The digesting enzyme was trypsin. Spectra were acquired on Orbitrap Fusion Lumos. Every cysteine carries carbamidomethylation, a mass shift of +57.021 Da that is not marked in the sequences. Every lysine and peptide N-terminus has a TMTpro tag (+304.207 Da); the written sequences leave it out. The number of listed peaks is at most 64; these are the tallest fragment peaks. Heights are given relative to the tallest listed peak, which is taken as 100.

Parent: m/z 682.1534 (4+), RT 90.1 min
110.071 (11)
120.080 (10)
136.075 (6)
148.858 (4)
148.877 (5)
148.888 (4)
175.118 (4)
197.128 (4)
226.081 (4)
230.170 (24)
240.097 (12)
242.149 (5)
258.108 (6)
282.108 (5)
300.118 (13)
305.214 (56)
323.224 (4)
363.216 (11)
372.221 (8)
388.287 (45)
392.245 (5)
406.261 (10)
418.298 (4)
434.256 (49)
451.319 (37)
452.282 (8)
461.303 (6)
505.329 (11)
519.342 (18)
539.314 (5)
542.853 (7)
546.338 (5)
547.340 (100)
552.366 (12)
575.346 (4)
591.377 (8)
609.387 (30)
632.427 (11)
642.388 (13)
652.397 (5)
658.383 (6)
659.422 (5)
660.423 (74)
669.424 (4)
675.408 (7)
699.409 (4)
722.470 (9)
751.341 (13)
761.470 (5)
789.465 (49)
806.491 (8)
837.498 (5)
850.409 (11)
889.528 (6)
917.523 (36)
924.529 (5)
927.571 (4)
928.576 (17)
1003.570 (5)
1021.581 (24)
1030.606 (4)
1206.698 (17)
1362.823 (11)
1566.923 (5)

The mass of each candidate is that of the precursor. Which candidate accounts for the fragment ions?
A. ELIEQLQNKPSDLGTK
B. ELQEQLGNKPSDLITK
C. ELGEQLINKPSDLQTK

Answer: A
Looking at matched b and y ions, we get 13 for A, 5 for B and 4 for C.

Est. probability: 99%
Assignments: 240.097 = internal EQ-18 | 242.149 = internal QL | 258.108 = internal EQ | 282.108 = internal PSD-18 | 300.118 = internal PSD | 305.214 = whole tag | 406.261 = a1 | 434.256 = b1 | 451.319 = y1 | 519.342 = a2 | 547.340 = b2 | 552.366 = y2 | 591.377 = y3-18 | 609.387 = y3 | 632.427 = a3 | 660.423 = b3 | 675.408 = internal QNK | 722.470 = y4 | 761.470 = a4 | 789.465 = b4 | 837.498 = y5 | 889.528 = a5 | 917.523 = b5 | 924.529 = y6 | 1003.570 = y7-18 | 1021.581 = y7 | 1030.606 = b6